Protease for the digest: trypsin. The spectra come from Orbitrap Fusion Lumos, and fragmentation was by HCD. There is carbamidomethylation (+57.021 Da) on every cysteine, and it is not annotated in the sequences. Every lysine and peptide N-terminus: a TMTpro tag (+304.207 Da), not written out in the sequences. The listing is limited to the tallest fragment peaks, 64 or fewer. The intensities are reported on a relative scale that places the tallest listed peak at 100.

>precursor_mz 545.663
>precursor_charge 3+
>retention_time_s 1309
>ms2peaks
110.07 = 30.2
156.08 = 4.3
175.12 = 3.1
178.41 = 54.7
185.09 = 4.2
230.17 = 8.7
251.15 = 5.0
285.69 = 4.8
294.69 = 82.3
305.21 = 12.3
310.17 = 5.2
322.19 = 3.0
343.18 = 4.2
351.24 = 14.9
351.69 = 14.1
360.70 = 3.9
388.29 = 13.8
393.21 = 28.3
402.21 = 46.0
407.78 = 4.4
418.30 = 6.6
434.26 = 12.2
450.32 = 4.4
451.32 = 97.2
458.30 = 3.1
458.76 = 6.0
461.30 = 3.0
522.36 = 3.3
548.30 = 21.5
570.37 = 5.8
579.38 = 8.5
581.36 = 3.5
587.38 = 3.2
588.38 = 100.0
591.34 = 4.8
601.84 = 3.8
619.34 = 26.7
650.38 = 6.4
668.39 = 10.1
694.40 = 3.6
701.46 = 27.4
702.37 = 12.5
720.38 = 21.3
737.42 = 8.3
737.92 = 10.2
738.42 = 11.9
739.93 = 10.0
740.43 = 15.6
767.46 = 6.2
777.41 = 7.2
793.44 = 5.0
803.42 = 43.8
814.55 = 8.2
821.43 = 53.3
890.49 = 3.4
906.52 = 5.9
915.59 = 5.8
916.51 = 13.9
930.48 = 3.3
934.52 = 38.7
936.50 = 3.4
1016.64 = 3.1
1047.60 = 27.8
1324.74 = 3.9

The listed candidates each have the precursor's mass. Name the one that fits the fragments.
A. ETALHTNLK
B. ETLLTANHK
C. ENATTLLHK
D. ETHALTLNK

Candidate C: ENATTLLHK.

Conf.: secure, 99%
Fragment ions:
110.07 → immonium H
251.15 → int(LH)
294.69 → y2^2
305.21 → whole tag
351.24 → y3^2
407.78 → y4^2
434.26 → b1
451.32 → y1
458.30 → y5^2
548.30 → b2
570.37 → y2-18
588.38 → y2
591.34 → a3
619.34 → b3
701.46 → y3
702.37 → b4-18
720.38 → b4
793.44 → a5
803.42 → b5-18
814.55 → y4
821.43 → b5
906.52 → a6
915.59 → y5
916.51 → b6-18
934.52 → b6
1016.64 → y6
1047.60 → b7